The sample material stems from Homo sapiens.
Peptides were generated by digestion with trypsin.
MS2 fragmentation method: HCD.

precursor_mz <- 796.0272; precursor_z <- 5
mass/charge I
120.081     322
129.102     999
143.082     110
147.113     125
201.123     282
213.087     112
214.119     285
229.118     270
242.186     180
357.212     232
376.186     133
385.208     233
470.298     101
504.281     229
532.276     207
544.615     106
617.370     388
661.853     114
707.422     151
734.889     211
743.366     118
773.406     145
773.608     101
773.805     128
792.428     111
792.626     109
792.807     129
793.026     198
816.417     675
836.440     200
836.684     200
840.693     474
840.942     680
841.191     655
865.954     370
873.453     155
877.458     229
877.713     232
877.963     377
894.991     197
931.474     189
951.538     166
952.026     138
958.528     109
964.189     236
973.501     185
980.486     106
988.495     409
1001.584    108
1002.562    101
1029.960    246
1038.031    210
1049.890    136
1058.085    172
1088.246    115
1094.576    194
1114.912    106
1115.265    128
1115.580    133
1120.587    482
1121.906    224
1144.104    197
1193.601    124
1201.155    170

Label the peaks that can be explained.
147.113 [y1 +K], 707.422 [y5], 1193.601 [y9], 734.889 [y11++ +FK], 816.417 [y12++ +Y], 544.615 [y12+++], 865.954 [y13++ +V], 931.474 [y14++ +M], 988.495 [y15++ +N], 1038.031 [y16++ +V], 1094.576 [y17++ +L], 1144.104 [y18++ +V], 964.189 [y24+++], 1049.890 [y27+++ +GSI], 1088.246 [y28+++ +D], 1120.587 [y29+++ +P], 773.406 [y33^5], 242.186 [b2 +IK], 357.212 [b3 +D], 470.298 [b4 +L], 617.370 [b5 +F], 973.501 [b9], 894.991 [b17++], 951.538 [b18++ +L], 1058.085 [b20++ +VN], 129.102 [y1-H2O], 836.440 [b16-H2O++], 792.428 [precursor-H2O^5], 792.626 [precursor-NH3^5], 201.123 [internal SI], 213.087 [internal PD], 214.119 [internal VN], 229.118 [internal DL], 376.186 [internal DLF], 504.281 [internal KDLF], 120.081 [immonium F], 773.608 [y33^5 iso1], 773.805 [y33^5 iso2]

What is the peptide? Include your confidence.
IKDLFPDGSISSSTKLVLVNMVYFKGQWDREFKK
How sure: firm